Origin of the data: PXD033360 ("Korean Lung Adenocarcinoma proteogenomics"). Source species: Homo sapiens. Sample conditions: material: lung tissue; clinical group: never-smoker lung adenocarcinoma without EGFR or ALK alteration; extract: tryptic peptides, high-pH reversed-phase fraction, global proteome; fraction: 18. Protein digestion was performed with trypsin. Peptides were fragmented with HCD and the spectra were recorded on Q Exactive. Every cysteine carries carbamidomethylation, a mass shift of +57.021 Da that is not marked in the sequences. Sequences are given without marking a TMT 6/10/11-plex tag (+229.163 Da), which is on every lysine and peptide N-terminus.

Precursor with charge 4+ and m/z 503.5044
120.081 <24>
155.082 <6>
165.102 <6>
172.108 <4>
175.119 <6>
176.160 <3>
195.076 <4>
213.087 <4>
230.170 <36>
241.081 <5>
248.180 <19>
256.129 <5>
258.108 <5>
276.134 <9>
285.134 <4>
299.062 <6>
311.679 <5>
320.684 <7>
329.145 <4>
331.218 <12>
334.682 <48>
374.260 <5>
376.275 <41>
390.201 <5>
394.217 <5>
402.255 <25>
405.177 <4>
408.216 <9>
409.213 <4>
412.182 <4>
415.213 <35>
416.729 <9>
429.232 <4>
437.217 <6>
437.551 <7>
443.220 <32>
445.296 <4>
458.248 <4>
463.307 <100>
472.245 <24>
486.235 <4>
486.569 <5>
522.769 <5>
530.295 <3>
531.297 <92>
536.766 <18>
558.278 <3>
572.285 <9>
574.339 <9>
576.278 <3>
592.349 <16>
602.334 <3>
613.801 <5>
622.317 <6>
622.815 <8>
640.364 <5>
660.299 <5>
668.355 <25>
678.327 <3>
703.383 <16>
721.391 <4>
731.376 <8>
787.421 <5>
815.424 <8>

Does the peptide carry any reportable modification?
Yes. Modification list: oxidation on M9.

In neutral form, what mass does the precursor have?
With 1.00728 as the proton mass, (m/z − 1.00728) × 4 = 2009.988 Da.

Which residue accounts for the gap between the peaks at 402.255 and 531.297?
The residue mass of glutamate (E) is 129.043, which matches the gap of 129.042.

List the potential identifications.
TAEHFQEAM[+15.9949]EESK
Confidence: fairly confident, 90%
Other candidates: none

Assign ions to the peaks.
imm. F (120.081) | tag ion (230.170) | int. QE (258.108) | int. FQ (276.134) | int. HF (285.134) | int. QEA (329.145) | b1 (331.218) | b4++ (334.682) | a2 (374.260) | y1 (376.275) | b2 (402.255) | int. FQE (405.177) | b5++ (408.216) | y2-H2O (445.296) | y2 (463.307) | b6++ (472.245) | b3 (531.297) | b7++ (536.766) | b8++ (572.285) | y3-H2O (574.339) | y3 (592.349) | a4 (640.364) | b4 (668.355) | y4-H2O (703.383) | y4 (721.391) | b5 (815.424)

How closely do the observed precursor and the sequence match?
Calculated m/z 503.5015 implies an error of +5.7 ppm.

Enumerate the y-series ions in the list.
y1, y2, y3 and y4.

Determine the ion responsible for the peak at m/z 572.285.
Identity of m/z 572.285: b8++ - the first 8 residues (TAEHFQEA), charge 2+.

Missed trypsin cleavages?
None.